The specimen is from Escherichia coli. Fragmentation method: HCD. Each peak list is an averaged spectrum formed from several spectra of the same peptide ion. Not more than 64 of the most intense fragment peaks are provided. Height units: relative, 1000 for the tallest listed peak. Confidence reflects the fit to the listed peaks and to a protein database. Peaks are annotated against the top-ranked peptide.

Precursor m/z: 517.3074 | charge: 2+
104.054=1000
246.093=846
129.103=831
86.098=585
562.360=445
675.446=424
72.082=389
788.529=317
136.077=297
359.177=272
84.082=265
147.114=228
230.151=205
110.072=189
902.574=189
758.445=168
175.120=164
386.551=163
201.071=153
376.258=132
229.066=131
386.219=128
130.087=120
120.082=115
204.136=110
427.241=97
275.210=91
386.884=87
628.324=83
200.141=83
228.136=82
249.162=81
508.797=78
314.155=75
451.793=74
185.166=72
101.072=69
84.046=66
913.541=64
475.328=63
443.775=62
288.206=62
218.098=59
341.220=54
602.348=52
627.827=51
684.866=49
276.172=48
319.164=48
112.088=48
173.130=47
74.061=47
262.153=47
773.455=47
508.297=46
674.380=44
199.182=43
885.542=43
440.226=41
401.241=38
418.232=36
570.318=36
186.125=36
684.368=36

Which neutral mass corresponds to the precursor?
The neutral mass is 1032.600 Da, from (m/z − 1.00728) × 2.

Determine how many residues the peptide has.
A total of 9 residues.

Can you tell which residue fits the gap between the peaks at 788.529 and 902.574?
Measured gap 114.045 versus residue mass 114.043: a match to asparagine (N).

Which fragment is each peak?
| m/z | ion |
|---|---|
| 72.082 | Imm-V |
| 74.061 | Imm-T |
| 84.082 | Imm-K-NH3 |
| 86.098 | Imm-L/I |
| 104.054 | Imm-M |
| 129.103 | y1-H2O |
| 130.087 | y1-NH3 |
| 147.114 | y1 |
| 200.141 | internal NL-CO |
| 218.098 | a2 |
| 228.136 | internal NL |
| 229.066 | b2-NH3 |
| 230.151 | internal TK |
| 246.093 | b2 |
| 275.210 | y2 |
| 341.220 | internal NLL |
| 359.177 | b3 |
| 376.258 | y3 |
| 401.241 | internal LSVT |
| 451.793 | y8++ |
| 475.328 | y4 |
| 508.797 | precursor-NH3++ |
| 562.360 | y5 |
| 675.446 | y6 |
| 788.529 | y7 |
| 885.542 | y8-NH3 |
| 902.574 | y8 |

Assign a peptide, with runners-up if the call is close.
MNLLSVTKK
Probability correct: 0.99